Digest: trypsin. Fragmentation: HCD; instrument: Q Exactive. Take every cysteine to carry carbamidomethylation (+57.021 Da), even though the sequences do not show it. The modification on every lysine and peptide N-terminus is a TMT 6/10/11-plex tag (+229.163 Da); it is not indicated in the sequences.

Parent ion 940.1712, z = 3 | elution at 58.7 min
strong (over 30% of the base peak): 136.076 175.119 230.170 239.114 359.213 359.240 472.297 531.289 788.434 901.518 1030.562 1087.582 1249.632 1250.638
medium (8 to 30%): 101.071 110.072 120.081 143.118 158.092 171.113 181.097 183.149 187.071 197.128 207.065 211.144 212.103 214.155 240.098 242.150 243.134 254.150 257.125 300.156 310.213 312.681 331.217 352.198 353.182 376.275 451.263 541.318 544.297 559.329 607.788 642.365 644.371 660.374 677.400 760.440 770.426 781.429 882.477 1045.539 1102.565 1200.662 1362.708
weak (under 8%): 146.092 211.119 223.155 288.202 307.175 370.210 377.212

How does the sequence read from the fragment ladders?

The 3+ precursor at m/z 940.1712 corresponds to a neutral mass of 2817.492 Da.

The y ladder begins at 19.018 (water plus a proton) and is read from the C-terminus:
y1 175.119: +156.101 = R
y2 288.202: +113.083 = L/I
y3 359.240: +71.038 = A
y5 531.289: +172.049 = a gap that fits D + G (order open)
y6 644.371: +113.082 = L/I
y7 781.429: +137.058 = H
y8 882.477: +101.048 = T
y9 1045.539: +163.062 = Y
y10 1102.565: +57.026 = G
y11 1249.632: +147.067 = F
y12 1362.708: +113.076 = L/I
From the last y ion to the whole peptide (MH+): 1455.79 = a stretch of undetermined residues

Reading the b ions from the N-terminus, with a proton (1.007) as the start:
b1 359.213: +358.206 = E with the terminal +229.16
b2 472.297: +113.084 = L/I
b3 559.329: +87.032 = S
b4 660.374: +101.045 = T
b5 788.434: +128.060 = Q
b6 901.518: +113.084 = L/I
b7 1030.562: +129.044 = E
b8 1087.582: +57.020 = G
b9 1200.662: +113.080 = L/I

b 1200.662 plus y 1362.708 differs from the neutral mass plus two protons by 256.14 = maybe Q + Q

Result: ELSTQLEGL<gap 256.14>LFGYTHL<gap 172.049>ALR, incomplete where a mass is shown. I and L are not distinguished.

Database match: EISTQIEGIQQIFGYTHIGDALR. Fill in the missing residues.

Gap 256.14 -> QQ (256.117)
Gap 172.049 -> GD (172.048)
Peptide mass: 2817.486 Da (calculated).

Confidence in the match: 0.99
Fragment assignments:
101.071	imm. Q
110.072	imm. H
120.081	imm. F
136.076	imm. Y
143.118	int. GI-CO
158.092	y1-NH3+
171.113	int. GI
175.119	y1+
187.071	int. EG
211.119	int. TH-CO
214.155	int. QI-CO
230.170	cleaved tag
239.114	int. TH
242.150	int. QI
243.134	int. IE
257.125	int. QQ
288.202	y2+
300.156	int. IEG
331.217	a1+
352.198	int. THI
359.213	b1+
359.240	y3+
370.210	int. IQQ
472.297	b2+
531.289	y5+
541.318	b3-H2O+
559.329	b3+
642.365	b4-H2O+
644.371	y6+
660.374	b4+
760.440	a5+
770.426	b5-H2O+
781.429	y7+
788.434	b5+
882.477	y8+
901.518	b6+
1030.562	b7+
1045.539	y9+
1087.582	b8+
1102.565	y10+
1200.662	b9+
1249.632	y11+
1250.638	y11+ 13C
1362.708	y12+